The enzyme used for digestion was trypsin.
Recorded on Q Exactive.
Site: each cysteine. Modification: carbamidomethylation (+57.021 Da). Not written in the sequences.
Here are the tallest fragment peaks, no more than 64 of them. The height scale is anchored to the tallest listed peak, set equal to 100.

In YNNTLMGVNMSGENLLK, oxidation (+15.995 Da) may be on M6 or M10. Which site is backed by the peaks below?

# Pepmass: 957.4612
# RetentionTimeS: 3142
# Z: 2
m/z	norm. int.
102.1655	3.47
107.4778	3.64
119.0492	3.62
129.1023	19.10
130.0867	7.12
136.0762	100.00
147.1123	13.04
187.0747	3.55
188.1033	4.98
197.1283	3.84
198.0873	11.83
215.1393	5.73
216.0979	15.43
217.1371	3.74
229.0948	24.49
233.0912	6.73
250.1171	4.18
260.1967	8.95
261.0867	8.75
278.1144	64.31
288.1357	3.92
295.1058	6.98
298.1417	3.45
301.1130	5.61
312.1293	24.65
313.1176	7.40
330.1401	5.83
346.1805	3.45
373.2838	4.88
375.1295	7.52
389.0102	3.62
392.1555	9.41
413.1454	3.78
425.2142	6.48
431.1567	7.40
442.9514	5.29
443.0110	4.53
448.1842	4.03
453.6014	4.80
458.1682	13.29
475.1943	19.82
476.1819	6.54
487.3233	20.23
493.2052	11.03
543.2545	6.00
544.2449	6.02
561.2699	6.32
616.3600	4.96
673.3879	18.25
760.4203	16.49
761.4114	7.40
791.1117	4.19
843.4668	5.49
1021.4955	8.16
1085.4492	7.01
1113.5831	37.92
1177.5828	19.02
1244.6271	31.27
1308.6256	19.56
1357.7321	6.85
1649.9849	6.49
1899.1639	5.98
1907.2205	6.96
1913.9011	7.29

The peptide is YNNTLMGVNM(ox)SGENLLK, with the modification on M10. The modification must be on M10, not on M6, to fit y9 at 1021.4955 and y11 at 1177.5828.

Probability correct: 99%
Fragment assignments:
147.11	y1
260.20	y2
373.28	y3
487.32	y4
616.36	y5
673.39	y6
760.42	y7
1021.50	y9
1177.58	y11
1308.63	y12
278.11	b2
392.16	b3
493.21	b4
129.10	y1-18
130.09	y1-17
1113.58	y11-64
1244.63	y12-64
261.09	b2-17
375.13	b3-17
475.19	b4-18
476.18	b4-17
250.12	a2
1913.90	precursor
188.10	int NT-28
197.13	int TL-18
198.09	int NT-18
215.14	int TL
216.10	int NT
229.09	int NN
288.14	int MGV
301.11	int GEN
312.13	int NNT-18
330.14	int NNT
346.18	int TLM
448.18	int VNM(ox)S
136.08	Y immonium